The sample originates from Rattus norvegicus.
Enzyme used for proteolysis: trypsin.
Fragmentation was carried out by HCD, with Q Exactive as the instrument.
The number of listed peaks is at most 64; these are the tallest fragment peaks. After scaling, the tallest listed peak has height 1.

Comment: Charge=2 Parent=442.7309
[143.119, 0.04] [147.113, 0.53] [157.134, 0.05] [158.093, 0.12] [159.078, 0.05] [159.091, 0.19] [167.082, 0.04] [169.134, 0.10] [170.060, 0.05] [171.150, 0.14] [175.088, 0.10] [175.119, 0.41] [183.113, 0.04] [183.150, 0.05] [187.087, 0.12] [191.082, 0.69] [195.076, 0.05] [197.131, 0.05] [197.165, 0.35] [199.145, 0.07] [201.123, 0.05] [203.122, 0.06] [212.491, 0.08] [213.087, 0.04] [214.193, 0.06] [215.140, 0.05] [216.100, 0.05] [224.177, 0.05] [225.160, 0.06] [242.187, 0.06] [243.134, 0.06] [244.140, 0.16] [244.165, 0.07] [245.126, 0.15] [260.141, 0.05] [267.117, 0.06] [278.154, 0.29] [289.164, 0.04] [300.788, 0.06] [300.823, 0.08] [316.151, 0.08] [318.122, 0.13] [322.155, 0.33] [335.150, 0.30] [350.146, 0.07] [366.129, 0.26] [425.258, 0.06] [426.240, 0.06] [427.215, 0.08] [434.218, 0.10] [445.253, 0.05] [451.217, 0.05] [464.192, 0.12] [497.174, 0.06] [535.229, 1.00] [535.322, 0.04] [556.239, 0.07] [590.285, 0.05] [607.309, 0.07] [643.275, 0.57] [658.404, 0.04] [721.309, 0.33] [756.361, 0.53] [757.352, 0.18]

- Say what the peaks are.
  147.113 y1 +K | 278.154 y2 +M | 556.239 y4 +DY | 643.275 y5 +S | 756.361 y6 +I | 242.187 b2 +KI | 607.309 b5 +SDY | 260.141 y2-H2O | 224.177 b2-H2O | 225.160 b2-NH3 | 427.215 b4-NH3 | 590.285 b5-NH3 | 214.193 a2 | 434.218 prec-NH3 2+ | 316.151 int(ISD) | 366.129 int(SDY) | 497.174 int(SDYM)

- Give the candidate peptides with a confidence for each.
  1. KISDYMK (99%)